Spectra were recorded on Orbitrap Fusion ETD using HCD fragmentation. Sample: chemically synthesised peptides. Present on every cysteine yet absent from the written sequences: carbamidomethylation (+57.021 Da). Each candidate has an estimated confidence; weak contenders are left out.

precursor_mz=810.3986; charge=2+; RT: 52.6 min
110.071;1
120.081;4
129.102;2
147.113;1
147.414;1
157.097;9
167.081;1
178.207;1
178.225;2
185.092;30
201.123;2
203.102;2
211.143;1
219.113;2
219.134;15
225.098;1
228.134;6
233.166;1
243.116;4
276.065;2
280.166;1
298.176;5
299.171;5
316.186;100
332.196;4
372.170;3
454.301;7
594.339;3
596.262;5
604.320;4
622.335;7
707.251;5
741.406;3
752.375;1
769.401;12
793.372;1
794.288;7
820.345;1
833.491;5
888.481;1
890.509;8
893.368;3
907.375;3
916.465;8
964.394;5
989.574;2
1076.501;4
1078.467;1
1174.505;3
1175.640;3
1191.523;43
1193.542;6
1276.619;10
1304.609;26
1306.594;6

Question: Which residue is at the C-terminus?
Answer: Residue: leucine or isoleucine (L/I).

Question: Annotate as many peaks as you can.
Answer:
219.134	y(2) +SL
316.186	y(3) +P
228.134	b(2) +LN
299.171	b(3) +A
622.335	b(6) +VSH
769.401	b(7) +F
916.465	b(8) +F
1076.501	b(9) +C
1191.523	b(10) +D
596.262	b(10)²⁺
1304.609	b(11) +I
201.123	y(2)-H2O
298.176	y(3)-H2O
604.320	b(6)-H2O
752.375	b(7)-NH3
1174.505	b(10)-NH3
594.339	a(6)
741.406	a(7)
888.481	a(8)
1276.619	a(11)
157.097	int PS-CO
167.081	int PS-H2O
185.092	int PS
211.143	int IP
225.098	int SH
276.065	int CD
372.170	int SHF
110.071	immonium H
120.081	immonium F

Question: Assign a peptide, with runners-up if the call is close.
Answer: {"LNAVSHFFCDIPSL": "firm, 99%"}